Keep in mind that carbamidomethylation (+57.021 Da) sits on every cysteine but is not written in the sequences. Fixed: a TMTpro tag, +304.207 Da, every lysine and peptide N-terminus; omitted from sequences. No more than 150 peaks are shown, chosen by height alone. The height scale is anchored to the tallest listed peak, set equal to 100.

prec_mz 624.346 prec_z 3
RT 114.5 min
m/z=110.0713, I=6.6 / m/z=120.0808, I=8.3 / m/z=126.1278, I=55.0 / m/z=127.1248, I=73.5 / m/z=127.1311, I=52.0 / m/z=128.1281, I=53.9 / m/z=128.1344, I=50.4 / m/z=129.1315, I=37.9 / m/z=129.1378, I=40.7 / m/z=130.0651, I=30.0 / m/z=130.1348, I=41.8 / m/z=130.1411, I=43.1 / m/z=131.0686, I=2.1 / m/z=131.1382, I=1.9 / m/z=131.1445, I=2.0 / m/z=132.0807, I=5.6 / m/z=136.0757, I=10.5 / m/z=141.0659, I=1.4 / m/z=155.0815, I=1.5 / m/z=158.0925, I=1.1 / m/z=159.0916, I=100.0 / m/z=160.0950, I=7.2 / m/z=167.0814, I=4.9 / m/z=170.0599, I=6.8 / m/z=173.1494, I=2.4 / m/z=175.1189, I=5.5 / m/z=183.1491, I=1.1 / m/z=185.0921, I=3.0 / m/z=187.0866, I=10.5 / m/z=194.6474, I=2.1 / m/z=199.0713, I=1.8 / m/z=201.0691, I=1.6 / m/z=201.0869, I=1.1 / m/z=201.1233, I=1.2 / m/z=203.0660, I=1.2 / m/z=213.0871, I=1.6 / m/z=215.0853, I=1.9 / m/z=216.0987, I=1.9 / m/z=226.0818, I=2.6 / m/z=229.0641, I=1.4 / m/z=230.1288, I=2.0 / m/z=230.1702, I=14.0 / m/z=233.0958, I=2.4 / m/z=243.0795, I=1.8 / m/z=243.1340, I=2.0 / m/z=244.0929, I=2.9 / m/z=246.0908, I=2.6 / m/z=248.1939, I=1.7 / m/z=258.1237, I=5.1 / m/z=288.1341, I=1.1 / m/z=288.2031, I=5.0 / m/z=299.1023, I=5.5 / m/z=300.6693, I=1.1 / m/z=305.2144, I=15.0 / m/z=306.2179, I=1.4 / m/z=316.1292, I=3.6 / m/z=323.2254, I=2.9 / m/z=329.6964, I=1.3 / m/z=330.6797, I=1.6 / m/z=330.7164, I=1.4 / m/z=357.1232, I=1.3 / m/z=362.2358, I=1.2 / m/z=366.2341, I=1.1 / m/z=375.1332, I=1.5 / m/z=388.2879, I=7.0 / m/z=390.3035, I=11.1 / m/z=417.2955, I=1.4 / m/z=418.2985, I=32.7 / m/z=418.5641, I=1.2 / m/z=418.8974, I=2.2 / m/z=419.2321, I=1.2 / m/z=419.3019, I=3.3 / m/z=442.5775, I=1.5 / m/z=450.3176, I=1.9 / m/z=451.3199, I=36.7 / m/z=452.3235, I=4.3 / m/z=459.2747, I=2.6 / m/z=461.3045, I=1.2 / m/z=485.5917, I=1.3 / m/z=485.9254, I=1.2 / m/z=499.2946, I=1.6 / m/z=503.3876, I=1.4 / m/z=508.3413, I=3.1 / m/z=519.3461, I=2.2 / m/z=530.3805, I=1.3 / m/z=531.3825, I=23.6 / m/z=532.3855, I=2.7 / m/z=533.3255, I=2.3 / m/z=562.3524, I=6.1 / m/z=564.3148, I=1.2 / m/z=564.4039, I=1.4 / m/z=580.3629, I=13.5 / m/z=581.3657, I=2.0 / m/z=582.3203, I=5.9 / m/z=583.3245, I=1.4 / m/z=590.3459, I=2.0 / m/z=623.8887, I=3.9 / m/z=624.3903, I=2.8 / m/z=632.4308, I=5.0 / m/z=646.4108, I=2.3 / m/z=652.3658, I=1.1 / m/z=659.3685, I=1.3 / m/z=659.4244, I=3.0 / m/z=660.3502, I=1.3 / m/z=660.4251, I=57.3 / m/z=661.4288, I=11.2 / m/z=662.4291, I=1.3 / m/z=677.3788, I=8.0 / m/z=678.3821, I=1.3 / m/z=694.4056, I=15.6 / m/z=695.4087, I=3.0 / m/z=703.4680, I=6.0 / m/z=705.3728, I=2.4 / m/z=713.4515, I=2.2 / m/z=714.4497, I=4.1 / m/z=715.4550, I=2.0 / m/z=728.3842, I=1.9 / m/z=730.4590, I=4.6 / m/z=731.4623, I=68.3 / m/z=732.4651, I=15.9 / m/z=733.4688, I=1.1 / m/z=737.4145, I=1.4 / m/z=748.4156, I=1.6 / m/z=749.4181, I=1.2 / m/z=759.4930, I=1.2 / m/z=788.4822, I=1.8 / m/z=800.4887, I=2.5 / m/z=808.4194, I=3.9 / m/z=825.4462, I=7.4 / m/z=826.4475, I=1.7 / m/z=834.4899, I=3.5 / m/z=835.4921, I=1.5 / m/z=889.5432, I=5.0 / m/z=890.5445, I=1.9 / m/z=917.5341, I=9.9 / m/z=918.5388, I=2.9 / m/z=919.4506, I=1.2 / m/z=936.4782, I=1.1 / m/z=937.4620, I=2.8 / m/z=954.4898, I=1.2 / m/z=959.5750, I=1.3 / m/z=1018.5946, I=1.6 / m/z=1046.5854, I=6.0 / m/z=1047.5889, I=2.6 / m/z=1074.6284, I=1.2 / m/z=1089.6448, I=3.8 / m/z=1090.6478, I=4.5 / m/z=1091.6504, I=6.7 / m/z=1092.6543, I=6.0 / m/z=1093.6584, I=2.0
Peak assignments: reporter ion (126.13), reporter ion (127.12), reporter ion (127.13), reporter ion (128.13), reporter ion (128.13), reporter ion (129.13), reporter ion (129.14), reporter ion (130.13), reporter ion (130.14), reporter ion (131.14), reporter ion (131.14), imm(W) (159.09), imm(W) isotope (160.10), internal-EA (201.09), internal-NE-CO (216.10), internal-NE-H2O (226.08), internal-AW-CO (230.13), internal-LE (243.13), internal-NE (244.09), internal-MN (246.09), internal-AW (258.12), internal-WE-CO (288.13), cleaved tag (305.21), cleaved tag isotope (306.22), internal-WE (316.13), internal-EMN-H2O (357.12), internal-EMN (375.13), a1+ (390.30), b1+ (418.30), y1+ (451.32), y1+ isotope (452.32), a2+ (503.39), b2+ (531.38), b2+ isotope (532.39), y2-H2O+ (562.35), y2+ (580.36), y2+ isotope (581.37), a3+ (632.43), b3+ (660.43), b3+ isotope (661.43), b3+ 2nd isotope (662.43), y3-NH3+ (677.38), y3-NH3+ isotope (678.38), y3+ (694.41), y3+ isotope (695.41), a4+ (703.47), b4-H2O+ (713.45), b4+ (731.46), b4+ isotope (732.47), b4+ 2nd isotope (733.47), y4-NH3+ (808.42), y4+ (825.45), y4+ isotope (826.45), a5+ (889.54), a5+ isotope (890.54), b5+ (917.53), b5+ isotope (918.54), y5-H2O+ (936.48), y5-NH3+ (937.46), y5+ (954.49), a6+ (1018.59), b6+ (1046.59), b6+ isotope (1047.59)
Suggested sequence: ILEAWEMNEK - 99%
Modifications: only the fixed ones
Elemental formula: C72[13C]14H137N15[15N]4O24S
Bond coverage: 9 of 9
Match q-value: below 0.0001
Species: Homo sapiens
Neutral mass: 1870.016 Da
Residues the ladder does not order: none

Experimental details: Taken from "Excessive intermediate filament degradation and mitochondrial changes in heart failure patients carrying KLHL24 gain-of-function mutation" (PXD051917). Species sampled: Homo sapiens. The digestion used trypsin. Mass spectrometer Orbitrap Exploris 480, fragmentation HCD.